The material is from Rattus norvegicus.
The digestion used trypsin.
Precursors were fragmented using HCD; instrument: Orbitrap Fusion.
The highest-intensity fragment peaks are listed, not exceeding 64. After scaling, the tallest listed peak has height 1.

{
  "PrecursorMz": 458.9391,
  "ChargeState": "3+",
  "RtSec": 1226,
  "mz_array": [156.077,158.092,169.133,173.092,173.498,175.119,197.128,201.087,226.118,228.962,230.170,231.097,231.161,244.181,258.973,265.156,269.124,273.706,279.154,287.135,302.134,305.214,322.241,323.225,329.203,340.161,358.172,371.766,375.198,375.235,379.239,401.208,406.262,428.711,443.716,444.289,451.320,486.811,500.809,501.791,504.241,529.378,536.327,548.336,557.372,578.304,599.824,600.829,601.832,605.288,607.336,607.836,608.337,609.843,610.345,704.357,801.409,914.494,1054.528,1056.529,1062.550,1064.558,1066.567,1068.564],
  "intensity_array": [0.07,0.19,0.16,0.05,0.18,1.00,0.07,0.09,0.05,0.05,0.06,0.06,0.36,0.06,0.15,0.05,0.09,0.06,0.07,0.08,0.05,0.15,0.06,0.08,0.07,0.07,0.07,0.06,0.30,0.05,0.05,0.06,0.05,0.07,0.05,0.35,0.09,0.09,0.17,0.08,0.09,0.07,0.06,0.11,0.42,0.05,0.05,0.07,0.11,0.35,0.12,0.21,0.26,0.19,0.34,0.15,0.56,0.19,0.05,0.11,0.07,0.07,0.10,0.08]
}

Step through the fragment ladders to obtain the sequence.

The neutral mass of the precursor (m/z 458.9391, 3+) is 1373.795 Da.

y series, C-terminal end first, starting from the mass of water plus a proton (19.018):
y1 175.119: +156.101 = R
y3 375.198: +200.079 = possibly A + E (order not shown)
y4 504.241: +129.043 = E
y5 605.288: +101.047 = T
y6 704.357: +99.069 = V
y7 801.409: +97.052 = P
y8 914.494: +113.085 = L/I
Gap from the last y ion to MH+: 460.31 = R with the terminal +304.21

From these steps alone: [TMTpro]-RLPVTE(200.079 Da)R. Each L may be isoleucine.

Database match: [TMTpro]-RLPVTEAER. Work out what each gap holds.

AE weighs 200.080, for the gap of 200.079.
The whole peptide comes to 1373.795 Da, against 1373.795 measured.

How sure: very strong, 99%
Peak assignments: 158.092 -> y1-NH3; 169.133 -> internal PV-CO; 173.092 -> internal EA-CO; 175.119 -> y1; 197.128 -> internal PV; 201.087 -> internal EA; 231.097 -> internal TE; 231.161 -> b1++; 287.135 -> y2-NH3; 302.134 -> internal TEA; 305.214 -> tag ion; 358.172 -> y3-NH3; 375.198 -> y3; 401.208 -> y7++; 500.809 -> b6++; 504.241 -> y4; 536.327 -> b7++; 557.372 -> b2-NH3; 605.288 -> y5; 704.357 -> y6; 801.409 -> y7; 914.494 -> y8